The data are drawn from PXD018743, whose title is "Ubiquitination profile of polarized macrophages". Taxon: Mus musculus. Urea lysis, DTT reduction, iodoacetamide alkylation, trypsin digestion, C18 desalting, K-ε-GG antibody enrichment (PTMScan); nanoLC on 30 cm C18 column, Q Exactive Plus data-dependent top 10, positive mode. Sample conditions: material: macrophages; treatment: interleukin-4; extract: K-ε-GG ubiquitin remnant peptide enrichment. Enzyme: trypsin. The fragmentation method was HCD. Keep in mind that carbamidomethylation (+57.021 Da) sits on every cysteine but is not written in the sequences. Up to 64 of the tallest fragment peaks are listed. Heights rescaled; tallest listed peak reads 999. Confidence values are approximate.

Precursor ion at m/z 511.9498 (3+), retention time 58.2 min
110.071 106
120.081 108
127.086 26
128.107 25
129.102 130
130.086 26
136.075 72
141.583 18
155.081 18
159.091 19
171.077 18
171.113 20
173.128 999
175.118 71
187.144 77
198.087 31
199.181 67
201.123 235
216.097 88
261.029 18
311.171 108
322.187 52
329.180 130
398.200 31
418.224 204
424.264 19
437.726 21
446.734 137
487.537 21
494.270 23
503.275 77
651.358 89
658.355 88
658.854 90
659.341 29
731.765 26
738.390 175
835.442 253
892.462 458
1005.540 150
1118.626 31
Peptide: SLQSLLGPSSK(+114.04)FR
Probability: 99%
Competing matches: none found
Modified residues: a diglycine remnant of ubiquitin on K11
Bond coverage: 10 of 12
From protein: Coronin-7 (Coro7, Q9D2V7)
Location: 459-471
Neutral mass: 1532.828 Da
Residues whose order the peaks leave open: S1-L2, S10-K11
Assigned peaks:
imm(F) 120.081
int GP-CO 127.086
int GP 155.081
int LG 171.113
a2 173.128
y1 175.118
int QS-H2O 198.087
b2 201.123
int QS 216.097
b3-H2O 311.171
y2 322.187
b3 329.180
b4-H2O 398.200
y6++ 418.224
y7-H2O++ 437.726
y7++ 446.734
y8-H2O++ 494.270
y8++ 503.275
y4 651.358
y11-H2O++ 658.355
y11-NH3++ 658.854
y5 738.390
y6 835.442
y7 892.462
y8 1005.540
y9 1118.626